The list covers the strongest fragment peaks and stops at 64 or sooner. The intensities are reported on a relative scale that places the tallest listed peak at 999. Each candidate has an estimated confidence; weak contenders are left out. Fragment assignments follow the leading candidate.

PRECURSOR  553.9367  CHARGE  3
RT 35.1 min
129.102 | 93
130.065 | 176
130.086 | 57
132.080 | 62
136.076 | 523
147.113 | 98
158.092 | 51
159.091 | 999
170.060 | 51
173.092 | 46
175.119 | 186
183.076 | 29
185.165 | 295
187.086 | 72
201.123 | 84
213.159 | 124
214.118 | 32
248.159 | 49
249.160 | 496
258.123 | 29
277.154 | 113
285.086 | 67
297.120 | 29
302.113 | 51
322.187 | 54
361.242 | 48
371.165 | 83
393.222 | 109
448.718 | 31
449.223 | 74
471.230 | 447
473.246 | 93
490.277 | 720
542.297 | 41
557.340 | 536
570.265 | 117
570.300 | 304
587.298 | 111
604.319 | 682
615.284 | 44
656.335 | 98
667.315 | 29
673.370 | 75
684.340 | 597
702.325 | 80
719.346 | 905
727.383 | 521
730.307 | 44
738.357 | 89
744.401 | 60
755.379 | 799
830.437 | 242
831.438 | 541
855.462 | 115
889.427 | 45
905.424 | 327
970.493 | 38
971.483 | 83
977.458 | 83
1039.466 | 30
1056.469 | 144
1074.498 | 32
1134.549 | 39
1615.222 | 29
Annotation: 175.119 is y(1) +R | 322.187 is y(2) +F | 393.222 is y(3) +A | 490.277 is y(4) +P | 604.319 is y(5) +N | 719.346 is y(6) +D | 905.424 is y(7) +W | 471.230 is b(4) | 570.300 is b(5) +V | 684.340 is b(6) +N | 755.379 is b(7) +A | 158.092 is y(1)-NH3 | 473.246 is y(4)-NH3 | 587.298 is y(5)-NH3 | 702.325 is y(6)-NH3 | 667.315 is b(6)-NH3 | 738.357 is b(7)-NH3 | 1039.466 is b(9)-NH3 | 727.383 is a(7) | 214.118 is int VN | 258.123 is int AW | 302.113 is int WD | 159.091 is imm(W)
Candidates, best first:
1) RQGEVNAWDNPAFR (very high)
PTMs: none
Elemental formula: C72H106N24O22
Bond coverage: 10 of 13
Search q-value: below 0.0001
From protein: Isochorismatase-like domain-containing protein (SMACR_06694, A0A8S8ZKN8)
Residues whose order the peaks leave open: R1-E4

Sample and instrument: Taxonomy: Sordaria macrospora. Sample conditions: strain: R19027 (wild type); genotype: wild type; genome: PRJNA391581; material: mycelium; time: 7 days; medium: BMM liquid medium; method: trypsin digestion, pH 8. Digestion of the proteins employed trypsin.